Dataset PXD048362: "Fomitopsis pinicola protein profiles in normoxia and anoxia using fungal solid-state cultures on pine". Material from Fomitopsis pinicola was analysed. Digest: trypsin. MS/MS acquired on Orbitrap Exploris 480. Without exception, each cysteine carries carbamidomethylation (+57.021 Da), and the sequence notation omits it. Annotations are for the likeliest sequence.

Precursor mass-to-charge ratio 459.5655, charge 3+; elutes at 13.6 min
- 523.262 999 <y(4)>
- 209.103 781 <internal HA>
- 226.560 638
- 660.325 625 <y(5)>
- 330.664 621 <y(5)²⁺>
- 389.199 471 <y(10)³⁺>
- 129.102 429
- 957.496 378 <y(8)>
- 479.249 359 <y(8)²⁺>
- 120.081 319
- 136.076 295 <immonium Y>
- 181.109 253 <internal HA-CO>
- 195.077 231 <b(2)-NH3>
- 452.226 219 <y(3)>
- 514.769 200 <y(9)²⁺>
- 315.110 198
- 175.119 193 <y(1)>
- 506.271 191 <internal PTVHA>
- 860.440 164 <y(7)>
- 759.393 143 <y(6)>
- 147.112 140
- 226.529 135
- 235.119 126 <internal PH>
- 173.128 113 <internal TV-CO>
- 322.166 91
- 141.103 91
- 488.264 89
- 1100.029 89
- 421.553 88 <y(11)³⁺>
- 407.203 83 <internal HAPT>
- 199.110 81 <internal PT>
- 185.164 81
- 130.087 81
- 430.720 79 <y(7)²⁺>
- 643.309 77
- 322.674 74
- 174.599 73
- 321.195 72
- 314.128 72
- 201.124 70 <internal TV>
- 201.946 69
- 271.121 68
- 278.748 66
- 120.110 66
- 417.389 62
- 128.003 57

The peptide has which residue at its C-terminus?
R = arginine.

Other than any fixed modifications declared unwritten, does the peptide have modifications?
No, nothing to report.

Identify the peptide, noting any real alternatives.
NPHAPTVHANYR
Assignment confidence: confident